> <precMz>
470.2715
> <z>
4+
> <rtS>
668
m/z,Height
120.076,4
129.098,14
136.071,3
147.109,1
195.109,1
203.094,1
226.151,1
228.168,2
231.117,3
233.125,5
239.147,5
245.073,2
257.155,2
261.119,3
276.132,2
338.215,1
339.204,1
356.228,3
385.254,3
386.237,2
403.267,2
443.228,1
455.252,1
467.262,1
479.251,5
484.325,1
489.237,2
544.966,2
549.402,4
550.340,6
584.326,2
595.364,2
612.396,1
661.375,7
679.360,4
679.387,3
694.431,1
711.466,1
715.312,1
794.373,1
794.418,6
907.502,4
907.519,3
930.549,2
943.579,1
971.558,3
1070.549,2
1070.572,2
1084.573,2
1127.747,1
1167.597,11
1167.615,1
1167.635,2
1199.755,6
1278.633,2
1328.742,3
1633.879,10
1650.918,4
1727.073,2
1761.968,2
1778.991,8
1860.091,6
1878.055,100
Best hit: VKQKVQPYLDEFQKK
ID confidence: near certain, 99%
PTMs: none; Elemental formula: C87H140N22O24; Calculated mass: 1877.0411 Da; Bond coverage: 12 of 14; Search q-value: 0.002
Peak identities:
y1+	147.109
b2+	228.168
b3-H2O+	338.215
b3-NH3+	339.204
b3+	356.228
y3-H2O+	385.254
y3-NH3+	386.237
y3+	403.267
b4+	484.325
internal PYLD	489.237
y4+	550.340
y9++	584.326
y5-H2O+	661.375
y5+	679.387
b6-NH3+	694.431
b6+	711.466
y6+	794.418
y7+	907.502
a8+	943.579
b8+	971.558
y8+	1070.549
y9+	1167.597
y10-NH3+	1278.633
b11+	1328.742
y13-NH3+	1633.879
y13+	1650.918
y14-NH3+	1761.968
y14+	1778.991
parent+	1878.055

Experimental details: The biological material was derived from Homo sapiens. Experimental condition: run type: fraction series; strain: IHW09061; material: HLA-homozygous B lymphoblastoid cells; medium: RPMI with 15% fetal bovine serum and sodium pyruvate; extract: HLA-DQ-bound peptides (SPVL3 antibody affinity eluate); fraction: RP-HPLC fraction 19. Protease treatment was omitted before the peptides were measured. Source instrument: TripleTOF 5600.